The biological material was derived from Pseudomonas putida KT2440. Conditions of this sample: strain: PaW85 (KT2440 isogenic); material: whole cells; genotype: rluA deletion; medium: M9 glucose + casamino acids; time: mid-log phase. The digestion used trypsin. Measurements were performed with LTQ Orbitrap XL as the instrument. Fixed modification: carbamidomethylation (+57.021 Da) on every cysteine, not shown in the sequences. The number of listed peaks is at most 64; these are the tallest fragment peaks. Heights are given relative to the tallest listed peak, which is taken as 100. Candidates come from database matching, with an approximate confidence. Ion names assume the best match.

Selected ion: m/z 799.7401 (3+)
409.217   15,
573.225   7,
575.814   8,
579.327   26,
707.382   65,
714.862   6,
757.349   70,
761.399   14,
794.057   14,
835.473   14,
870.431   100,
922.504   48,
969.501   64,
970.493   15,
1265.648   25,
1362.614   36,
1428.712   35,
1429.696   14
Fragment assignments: 409.217 y3, 573.225 b5, 575.814 y10 2+, 579.327 y5, 707.382 y6, 714.862 y12 2+, 757.349 b7, 761.399 y20 3+, 794.057 parent-NH3 3+, 835.473 y7, 870.431 b8, 922.504 y8, 969.501 b9, 1265.648 y11, 1362.614 b12, 1428.712 y12
Possible peptides: {"DRGEDALIVYDDLSKQAVAYR": "almost certain, 99%"}
PTMs: none; Chemical formula: C104H165N29O36; Explained intensity: 95%; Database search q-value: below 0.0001; Observed mass: 2396.198 Da; Order not shown by the fragments: R2-D5, A6-L7, A17-V18, A19-R21